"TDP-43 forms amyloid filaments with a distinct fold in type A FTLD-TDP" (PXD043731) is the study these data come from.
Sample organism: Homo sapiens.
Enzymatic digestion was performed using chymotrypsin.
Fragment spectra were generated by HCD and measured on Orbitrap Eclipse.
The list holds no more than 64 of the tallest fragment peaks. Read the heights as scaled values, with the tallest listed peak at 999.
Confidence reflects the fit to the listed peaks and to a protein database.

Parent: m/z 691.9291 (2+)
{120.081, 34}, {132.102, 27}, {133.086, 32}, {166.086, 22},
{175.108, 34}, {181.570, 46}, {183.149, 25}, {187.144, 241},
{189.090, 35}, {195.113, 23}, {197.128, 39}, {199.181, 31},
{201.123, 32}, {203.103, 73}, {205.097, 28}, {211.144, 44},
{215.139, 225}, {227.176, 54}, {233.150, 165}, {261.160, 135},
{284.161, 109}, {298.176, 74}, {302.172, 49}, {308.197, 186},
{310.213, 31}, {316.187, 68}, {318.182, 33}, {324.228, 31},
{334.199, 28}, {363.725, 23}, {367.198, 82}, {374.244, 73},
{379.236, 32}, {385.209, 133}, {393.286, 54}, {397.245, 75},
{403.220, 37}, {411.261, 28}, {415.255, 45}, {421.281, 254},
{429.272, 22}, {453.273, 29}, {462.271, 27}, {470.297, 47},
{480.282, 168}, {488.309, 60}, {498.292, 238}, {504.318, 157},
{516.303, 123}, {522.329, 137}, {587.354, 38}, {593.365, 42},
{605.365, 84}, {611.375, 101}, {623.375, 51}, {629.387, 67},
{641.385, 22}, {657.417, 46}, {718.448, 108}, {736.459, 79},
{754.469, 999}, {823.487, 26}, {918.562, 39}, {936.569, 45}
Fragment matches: 132.10 (y(1) +L), 233.15 (y(2) +T), 334.20 (y(3) +T), 657.42 (y(6) +PIL), 754.47 (y(7) +P), 215.14 (b(2) +TL), 316.19 (b(3) +T), 403.22 (b(4) +S), 516.30 (b(5) +L), 629.39 (b(6) +I), 823.49 (b(8) +PP), 936.57 (b(9) +I), 429.27 (y(4)-H2O), 736.46 (y(7)-H2O), 197.13 (b(2)-H2O), 298.18 (b(3)-H2O), 385.21 (b(4)-H2O), 498.29 (b(5)-H2O), 611.38 (b(6)-H2O), 918.56 (b(9)-H2O), 187.14 (a(2)), 488.31 (a(5)), 175.11 (internal TT-CO), 183.15 (internal IP-CO), 195.11 (internal PP), 199.18 (internal LI-CO), 201.12 (internal SL), 203.10 (internal TT), 211.14 (internal IP), 227.18 (internal LI), 284.16 (internal LTS-H2O), 302.17 (internal LTS), 308.20 (internal IPP), 324.23 (internal LIP), 411.26 (internal SLIP), 415.26 (internal LTSL), 421.28 (internal LIPP), 522.33 (internal PPILT), 623.38 (internal PPILTT)
Candidates:
1. TLTSLIPPILTTL 0.99
Theoretical neutral mass: 1381.8432 Da
Intensity explained: 74%
Organism: Homo sapiens
Order not fixed by the main ion series: T1-L2